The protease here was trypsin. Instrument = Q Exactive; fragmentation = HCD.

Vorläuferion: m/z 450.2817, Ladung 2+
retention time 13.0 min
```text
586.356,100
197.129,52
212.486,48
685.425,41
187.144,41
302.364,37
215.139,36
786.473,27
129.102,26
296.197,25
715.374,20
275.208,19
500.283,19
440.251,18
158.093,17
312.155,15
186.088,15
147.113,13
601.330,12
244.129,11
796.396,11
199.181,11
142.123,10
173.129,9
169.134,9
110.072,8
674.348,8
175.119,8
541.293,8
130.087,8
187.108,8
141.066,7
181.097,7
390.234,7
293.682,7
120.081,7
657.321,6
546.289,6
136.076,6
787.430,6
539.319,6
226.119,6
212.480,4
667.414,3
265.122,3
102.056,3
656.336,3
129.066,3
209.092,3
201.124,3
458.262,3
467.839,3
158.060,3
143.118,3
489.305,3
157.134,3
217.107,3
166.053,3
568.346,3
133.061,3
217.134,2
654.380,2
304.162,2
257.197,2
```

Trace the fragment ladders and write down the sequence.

The uncharged mass of the precursor at m/z 450.2817 (2+) is 898.549 Da.

Beginning at water plus a proton (19.018), read the y ions from the C-terminus:
y1 147.113: +128.095 = K
y2 275.208: +128.095 = K
y3 390.234: +115.026 = D
y4 489.305: +99.071 = V
y5 586.356: +97.051 = P
y6 685.425: +99.069 = V
y7 786.473: +101.048 = T
Whole peptide (MH+) minus the last y ion: 113.08 = L/I

The spectrum is assigned to ITVPVDKK, calculated mass 898.549 Da. Telling L from I takes more than these masses.

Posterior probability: 0.99
Peaks accounted for:
129.102: y1-H2O
130.087: y1-NH3
147.113: y1
173.129: int(TV-CO)
187.144: a2
197.129: b2-H2O
201.124: int(TV)
215.139: b2
244.129: int(DK)
257.197: y2-H2O
275.208: y2
293.682: y5^2
296.197: b3-H2O
312.155: int(PVD)
390.234: y3
440.251: int(PVDK)
489.305: y4
568.346: y5-H2O
586.356: y5
667.414: y6-H2O
685.425: y6
786.473: y7